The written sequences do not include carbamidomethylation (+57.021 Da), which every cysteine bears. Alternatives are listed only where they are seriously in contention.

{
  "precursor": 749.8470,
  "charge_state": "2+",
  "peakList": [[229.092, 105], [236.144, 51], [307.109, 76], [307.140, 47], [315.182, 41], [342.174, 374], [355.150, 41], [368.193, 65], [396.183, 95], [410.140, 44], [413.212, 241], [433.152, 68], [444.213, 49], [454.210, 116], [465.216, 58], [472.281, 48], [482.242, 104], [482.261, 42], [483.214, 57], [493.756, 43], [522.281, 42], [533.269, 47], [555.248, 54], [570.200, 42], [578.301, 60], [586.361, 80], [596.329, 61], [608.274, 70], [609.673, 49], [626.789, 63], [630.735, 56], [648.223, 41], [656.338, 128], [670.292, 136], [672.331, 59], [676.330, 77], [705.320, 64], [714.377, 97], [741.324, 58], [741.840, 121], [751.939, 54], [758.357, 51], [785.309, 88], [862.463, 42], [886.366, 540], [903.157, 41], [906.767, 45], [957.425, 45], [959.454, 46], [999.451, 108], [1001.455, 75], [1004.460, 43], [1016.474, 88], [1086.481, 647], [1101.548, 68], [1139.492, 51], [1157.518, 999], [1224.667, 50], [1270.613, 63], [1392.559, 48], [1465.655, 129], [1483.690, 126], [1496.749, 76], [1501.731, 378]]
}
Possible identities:
1) NNIASITDDTFCK - 0.99
PTMs: only the fixed ones | Molecular formula: C62H99N17O24S | Precursor mass error: +1.7 ppm | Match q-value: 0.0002 | Source protein: Mimecan (OGN, P20774) | Protein positions: 244-256 | Protein's organism: Homo sapiens | Precursor neutral mass: 1497.679 Da | Cleavage: one end was not made by the enzyme | Order not fixed by the main ion series: D9-T10, C12-K13
Ion assignments:
b2 229.092
y2 307.140
b3 342.174
b4-17 396.183
b4 413.212
y3 454.210
b5-18 482.242
b5-17 483.214
y11-18^2+ 626.789
y5 670.292
b7 714.377
prec-17^2+ 741.324
y6 785.309
y7 886.366
y8 999.451
y9 1086.481
y10-18 1139.492
y10 1157.518
y11 1270.613

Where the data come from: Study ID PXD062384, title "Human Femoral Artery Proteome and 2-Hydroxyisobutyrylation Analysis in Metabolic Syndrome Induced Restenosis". The sample was sourced from Homo sapiens. Protease used: trypsin. The instrument in this experiment was timsTOF Pro. Fragments with a clear isotope pattern were recalculated as singly charged ions.